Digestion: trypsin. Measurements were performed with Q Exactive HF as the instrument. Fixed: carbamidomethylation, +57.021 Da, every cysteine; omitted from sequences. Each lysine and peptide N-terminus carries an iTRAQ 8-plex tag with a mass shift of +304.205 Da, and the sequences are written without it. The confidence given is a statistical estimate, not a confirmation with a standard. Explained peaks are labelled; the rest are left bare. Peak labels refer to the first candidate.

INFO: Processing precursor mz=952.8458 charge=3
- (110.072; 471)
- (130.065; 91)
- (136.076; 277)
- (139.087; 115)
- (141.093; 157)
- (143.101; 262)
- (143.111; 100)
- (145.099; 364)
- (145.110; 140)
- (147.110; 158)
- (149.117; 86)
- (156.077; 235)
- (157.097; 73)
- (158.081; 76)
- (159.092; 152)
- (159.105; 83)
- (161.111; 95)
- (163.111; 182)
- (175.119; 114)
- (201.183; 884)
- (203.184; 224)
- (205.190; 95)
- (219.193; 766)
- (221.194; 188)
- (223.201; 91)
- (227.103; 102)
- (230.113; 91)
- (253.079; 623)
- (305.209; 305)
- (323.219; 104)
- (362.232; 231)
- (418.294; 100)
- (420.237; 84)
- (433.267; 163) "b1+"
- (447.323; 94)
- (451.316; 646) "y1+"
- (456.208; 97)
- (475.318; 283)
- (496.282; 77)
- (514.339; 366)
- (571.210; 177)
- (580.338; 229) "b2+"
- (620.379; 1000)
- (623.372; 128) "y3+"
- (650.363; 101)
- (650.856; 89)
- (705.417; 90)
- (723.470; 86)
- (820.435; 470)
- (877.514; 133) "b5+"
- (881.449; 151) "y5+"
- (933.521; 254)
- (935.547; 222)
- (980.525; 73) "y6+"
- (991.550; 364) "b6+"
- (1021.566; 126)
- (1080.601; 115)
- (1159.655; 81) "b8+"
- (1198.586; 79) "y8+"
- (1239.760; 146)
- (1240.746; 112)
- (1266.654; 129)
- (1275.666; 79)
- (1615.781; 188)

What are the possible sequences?
QFPTVNPATGEVIAM[Oxidation]VEEGDK
ID confidence: 90%
Another precursor seems to contribute: GITEDIFGEFSDPDSGKK (3+), giving 475.32 b2+ | 820.44 b5+ | 933.52 b6+ | 1266.65 b9+ | 1615.78 b12+